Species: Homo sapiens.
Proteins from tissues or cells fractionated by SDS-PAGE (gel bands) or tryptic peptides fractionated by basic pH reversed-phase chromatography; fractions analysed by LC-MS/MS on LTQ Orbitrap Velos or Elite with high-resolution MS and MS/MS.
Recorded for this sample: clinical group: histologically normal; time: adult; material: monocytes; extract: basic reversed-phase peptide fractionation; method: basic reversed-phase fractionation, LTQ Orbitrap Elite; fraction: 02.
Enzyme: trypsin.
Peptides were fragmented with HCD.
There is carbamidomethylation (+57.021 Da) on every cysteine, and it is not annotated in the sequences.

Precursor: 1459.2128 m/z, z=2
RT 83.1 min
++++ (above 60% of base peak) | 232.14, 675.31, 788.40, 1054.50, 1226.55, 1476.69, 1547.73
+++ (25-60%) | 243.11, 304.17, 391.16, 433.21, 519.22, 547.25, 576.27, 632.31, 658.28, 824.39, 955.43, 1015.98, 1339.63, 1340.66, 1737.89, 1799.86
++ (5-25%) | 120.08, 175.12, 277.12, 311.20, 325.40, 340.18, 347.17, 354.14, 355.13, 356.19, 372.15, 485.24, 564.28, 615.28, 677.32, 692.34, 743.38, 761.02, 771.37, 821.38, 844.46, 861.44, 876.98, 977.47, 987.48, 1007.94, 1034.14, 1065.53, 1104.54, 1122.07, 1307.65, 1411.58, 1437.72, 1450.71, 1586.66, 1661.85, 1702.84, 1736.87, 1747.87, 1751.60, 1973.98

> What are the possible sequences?
[Carbamyl]-LFENQLVGPESIAHIGDVMFTGTADGR, probability 0.99

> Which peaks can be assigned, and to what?
120.08 = imm. F, 175.12 = y1, 232.14 = y2, 243.11 = int NQ, 277.12 = int FE, 304.17 = b2, 347.17 = y3, 354.14 = int ENQ-18, 356.19 = int NQL, 372.15 = int ENQ, 391.16 = int FEN, 433.21 = b3, 485.24 = int ENQL, 519.22 = int FENQ, 547.25 = b4, 576.27 = y6, 658.28 = b5-17, 675.31 = b5, 677.32 = y7, 771.37 = b6-17, 788.40 = b6, 824.39 = y8, 955.43 = y9, 987.48 = y19(2+), 1015.98 = y20(2+), 1054.50 = y10, 1065.53 = y21(2+), 1122.07 = y22(2+), 1226.55 = y12, 1339.63 = y13, 1450.71 = prec-17(2+), 1476.69 = y14, 1547.73 = y15

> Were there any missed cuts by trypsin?
None.